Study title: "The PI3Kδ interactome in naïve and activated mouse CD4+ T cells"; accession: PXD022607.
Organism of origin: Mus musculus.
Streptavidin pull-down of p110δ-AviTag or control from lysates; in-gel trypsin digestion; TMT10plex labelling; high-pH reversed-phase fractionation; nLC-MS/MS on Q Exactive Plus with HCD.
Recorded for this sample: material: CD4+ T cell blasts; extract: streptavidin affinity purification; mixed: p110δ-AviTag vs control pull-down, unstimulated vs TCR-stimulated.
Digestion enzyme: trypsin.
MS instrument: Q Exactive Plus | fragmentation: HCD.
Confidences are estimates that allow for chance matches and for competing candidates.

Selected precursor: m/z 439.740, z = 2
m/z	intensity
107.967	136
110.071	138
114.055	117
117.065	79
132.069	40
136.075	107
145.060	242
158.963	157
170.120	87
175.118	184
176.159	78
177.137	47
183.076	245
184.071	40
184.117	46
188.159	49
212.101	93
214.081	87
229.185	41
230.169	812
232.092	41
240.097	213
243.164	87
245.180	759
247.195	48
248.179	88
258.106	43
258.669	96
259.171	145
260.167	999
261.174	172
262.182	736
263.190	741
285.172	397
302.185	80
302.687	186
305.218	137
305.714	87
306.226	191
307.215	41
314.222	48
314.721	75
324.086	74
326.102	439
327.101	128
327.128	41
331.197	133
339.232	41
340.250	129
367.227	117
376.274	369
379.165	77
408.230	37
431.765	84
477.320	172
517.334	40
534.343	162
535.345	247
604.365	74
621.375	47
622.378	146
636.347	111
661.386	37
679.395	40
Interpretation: (ac)-ASGSGTK(tmt) (probable, 90%)
Theoretical neutral mass: 877.4708 Da
Explained intensity: 21%
Bonds covered: 5 of 6
Organism: Mus musculus
Precursor neutral mass: 877.465 Da
Annotation: 114.055 (b1), 183.076 (b2-H2O), 230.169 (tag ion), 240.097 (b3-H2O), 258.106 (b3), 302.185 (y4-H2O^2), 327.128 (b4-H2O), 376.274 (y1), 477.320 (y2), 534.343 (y3), 621.375 (y4)